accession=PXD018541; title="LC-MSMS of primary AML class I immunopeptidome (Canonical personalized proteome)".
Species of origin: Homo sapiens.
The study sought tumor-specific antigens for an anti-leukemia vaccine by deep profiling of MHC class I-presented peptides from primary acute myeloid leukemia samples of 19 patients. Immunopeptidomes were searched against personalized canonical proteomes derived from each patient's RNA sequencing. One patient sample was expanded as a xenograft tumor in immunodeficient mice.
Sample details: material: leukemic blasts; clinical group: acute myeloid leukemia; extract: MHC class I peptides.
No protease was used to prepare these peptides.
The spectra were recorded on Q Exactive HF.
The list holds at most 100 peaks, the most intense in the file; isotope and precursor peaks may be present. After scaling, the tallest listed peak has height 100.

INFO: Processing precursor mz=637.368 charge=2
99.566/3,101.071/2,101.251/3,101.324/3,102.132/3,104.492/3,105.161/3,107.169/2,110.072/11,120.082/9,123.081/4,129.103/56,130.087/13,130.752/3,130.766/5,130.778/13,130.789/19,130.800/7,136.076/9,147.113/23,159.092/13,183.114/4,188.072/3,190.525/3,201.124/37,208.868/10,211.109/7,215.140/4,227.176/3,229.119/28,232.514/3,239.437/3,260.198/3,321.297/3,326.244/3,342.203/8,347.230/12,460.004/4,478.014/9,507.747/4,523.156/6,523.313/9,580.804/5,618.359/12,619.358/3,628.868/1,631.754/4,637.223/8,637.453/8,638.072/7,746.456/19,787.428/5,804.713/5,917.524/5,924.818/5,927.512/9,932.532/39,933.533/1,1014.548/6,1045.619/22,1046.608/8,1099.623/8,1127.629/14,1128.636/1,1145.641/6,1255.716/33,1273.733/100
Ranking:
  EVLWKRDSLK [99%]
Modified residues: none | Theoretical neutral mass: 1272.7190 Da | Backbone bonds with an ion: 7 of 9 | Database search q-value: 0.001 | Protein match: Putative KRAB domain-containing protein ZNF788 (ZNF788P, Q6ZQV5) | Protein's organism: Homo sapiens | Precursor neutral mass: 1272.721 Da | Order taken from the database: E1-V2, R6-D7
Matched peaks:
mz,ion
129.103,y1-H2O
130.087,y1-NH3
147.113,y1
159.092,imm. W
201.124,a2
211.109,b2-H2O
229.119,b2
260.198,y2
342.203,b3
347.230,y3
523.313,y8++
618.359,y5
619.358,y5 13C
746.456,y6
927.512,b7
932.532,y7
933.533,y7 13C
1014.548,b8
1045.619,y8
1099.623,a9
1127.629,b9
1128.636,b9 13C
1273.733,parent